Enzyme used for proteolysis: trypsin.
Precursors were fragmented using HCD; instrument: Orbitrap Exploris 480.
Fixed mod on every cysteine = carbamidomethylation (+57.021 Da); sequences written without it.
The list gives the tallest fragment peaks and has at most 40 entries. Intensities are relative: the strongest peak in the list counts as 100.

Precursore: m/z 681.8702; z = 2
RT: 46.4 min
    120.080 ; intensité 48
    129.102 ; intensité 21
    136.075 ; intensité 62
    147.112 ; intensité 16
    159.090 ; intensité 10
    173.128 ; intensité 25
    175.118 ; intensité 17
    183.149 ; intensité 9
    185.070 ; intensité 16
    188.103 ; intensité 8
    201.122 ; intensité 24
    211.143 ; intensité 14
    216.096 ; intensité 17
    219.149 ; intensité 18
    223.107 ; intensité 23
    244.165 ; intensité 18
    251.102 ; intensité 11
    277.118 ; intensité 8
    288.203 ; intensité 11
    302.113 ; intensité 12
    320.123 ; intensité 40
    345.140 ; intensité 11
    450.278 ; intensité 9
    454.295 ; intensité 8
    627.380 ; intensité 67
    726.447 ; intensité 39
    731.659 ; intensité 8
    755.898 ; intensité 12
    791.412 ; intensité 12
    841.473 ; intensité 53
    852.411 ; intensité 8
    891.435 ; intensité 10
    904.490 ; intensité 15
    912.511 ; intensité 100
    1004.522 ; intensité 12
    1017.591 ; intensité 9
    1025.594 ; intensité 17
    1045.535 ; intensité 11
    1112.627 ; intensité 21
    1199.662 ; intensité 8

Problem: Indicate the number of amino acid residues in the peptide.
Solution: Residues: 12.

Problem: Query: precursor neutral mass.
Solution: 1361.726 Da, which is the difference m/z − 1.00728 multiplied by 2.

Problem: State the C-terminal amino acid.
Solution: R, arginine.

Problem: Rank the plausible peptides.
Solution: YSSIADVPIEIR
Estimated probability: 0.90

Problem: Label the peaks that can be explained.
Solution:
175.118  y1
288.203  y2
627.380  y5
726.447  y6
841.473  y7
912.511  y8
1025.594  y9
1112.627  y10
1199.662  y11
251.102  b2
320.123  b3-H2O
223.107  a2
173.128  int SI-CO
183.149  int PI-CO
201.122  int SI
211.143  int PI
136.075  imm(Y)

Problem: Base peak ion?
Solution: The peak at m/z 912.511 is the ion y8, which here means the last 8 residues (ADVPIEIR), charge 1+.

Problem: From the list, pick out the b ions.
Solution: b2.